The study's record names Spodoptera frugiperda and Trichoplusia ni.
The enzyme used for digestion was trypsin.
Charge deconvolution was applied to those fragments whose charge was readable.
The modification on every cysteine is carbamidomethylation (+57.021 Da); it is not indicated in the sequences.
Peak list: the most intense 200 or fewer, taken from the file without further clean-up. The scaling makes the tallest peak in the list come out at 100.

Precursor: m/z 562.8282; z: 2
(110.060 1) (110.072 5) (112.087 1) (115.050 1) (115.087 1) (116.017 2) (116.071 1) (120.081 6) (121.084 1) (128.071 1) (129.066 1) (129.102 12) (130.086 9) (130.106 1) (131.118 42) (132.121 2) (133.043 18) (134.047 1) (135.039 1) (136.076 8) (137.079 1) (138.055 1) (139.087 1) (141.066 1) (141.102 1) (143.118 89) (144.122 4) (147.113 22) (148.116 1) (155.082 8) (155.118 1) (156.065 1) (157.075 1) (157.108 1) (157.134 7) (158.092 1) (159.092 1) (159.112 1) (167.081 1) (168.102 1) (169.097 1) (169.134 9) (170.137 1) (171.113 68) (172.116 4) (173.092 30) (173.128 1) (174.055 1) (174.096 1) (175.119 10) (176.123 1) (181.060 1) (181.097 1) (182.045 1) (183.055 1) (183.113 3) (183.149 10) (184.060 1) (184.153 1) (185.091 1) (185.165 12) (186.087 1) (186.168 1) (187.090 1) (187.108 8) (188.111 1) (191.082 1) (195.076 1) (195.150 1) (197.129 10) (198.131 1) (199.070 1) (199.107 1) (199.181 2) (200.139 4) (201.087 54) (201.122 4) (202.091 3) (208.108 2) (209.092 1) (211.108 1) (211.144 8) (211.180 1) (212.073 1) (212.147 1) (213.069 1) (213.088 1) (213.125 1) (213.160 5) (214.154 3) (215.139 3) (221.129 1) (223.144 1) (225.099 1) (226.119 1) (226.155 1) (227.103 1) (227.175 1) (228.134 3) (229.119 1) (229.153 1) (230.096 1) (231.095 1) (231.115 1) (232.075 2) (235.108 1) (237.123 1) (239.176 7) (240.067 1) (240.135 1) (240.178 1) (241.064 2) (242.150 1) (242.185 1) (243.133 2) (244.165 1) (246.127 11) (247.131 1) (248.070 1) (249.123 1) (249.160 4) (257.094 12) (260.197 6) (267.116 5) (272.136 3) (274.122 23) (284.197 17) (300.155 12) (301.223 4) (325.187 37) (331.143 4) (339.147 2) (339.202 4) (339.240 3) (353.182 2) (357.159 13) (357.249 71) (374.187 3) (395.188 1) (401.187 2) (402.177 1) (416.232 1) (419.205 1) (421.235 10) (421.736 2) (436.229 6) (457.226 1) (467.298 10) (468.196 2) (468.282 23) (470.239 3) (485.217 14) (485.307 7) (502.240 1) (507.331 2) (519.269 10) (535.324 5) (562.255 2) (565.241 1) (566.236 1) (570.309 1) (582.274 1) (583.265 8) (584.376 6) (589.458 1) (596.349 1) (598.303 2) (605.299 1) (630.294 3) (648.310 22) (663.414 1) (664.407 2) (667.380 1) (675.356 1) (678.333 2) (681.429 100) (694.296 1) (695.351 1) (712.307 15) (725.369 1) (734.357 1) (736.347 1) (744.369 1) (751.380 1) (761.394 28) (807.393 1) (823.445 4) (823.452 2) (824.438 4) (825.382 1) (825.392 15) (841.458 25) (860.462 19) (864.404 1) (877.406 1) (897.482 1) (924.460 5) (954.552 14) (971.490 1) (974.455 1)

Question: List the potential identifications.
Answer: AVLCPVQPIK
Estimated probability: 99%

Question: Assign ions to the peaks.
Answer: 147.113 = y1 | 260.197 = y2 | 357.249 = y3 | 485.307 = y4 | 584.376 = y5 | 681.429 = y6 | 841.458 = y7 | 421.235 = y7^2+ | 954.552 = y8 | 171.113 = b2 | 284.197 = b3 | 129.102 = y1-H2O | 130.086 = y1-NH3 | 242.185 = y2-H2O | 339.240 = y3-H2O | 467.298 = y4-H2O | 468.282 = y4-NH3 | 664.407 = y6-NH3 | 824.438 = y7-NH3 | 751.380 = b7-NH3 | 143.118 = a2 | 169.134 = int. PV-CO | 183.149 = int. PI-CO | 185.165 = int. VL-CO | 197.129 = int. PV | 200.139 = int. VQ-CO | 211.144 = int. PI | 213.160 = int. VL | 226.119 = int. QP | 228.134 = int. VQ | 246.127 = int. LC-CO | 274.122 = int. LC | 325.187 = int. PVQ | 339.202 = int. QPI | 357.159 = int. CPV | 485.217 = int. CPVQ | 535.324 = int. PVQPI | 133.043 = imm C(cam) | 130.106 = y1-H2O isotope | 134.047 = imm C(cam) isotope | 144.122 = a2 isotope | 148.116 = y1 isotope | 170.137 = int. PV-CO isotope | 172.116 = b2 isotope | 184.153 = int. PI-CO isotope | 186.168 = int. VL-CO isotope | 198.131 = int. PV isotope | 212.147 = int. PI isotope | 247.131 = int. LC-CO isotope | 421.736 = y7^2+ isotope

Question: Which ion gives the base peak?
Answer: Peak m/z 681.429 -> y6: the last 6 residues (PVQPIK), charge 1+.

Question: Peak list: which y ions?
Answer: y1, y2, y3, y4, y5, y6, y7 and y8.

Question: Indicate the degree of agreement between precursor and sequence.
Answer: From the calculated m/z, 562.8285, an error of -0.4 ppm follows.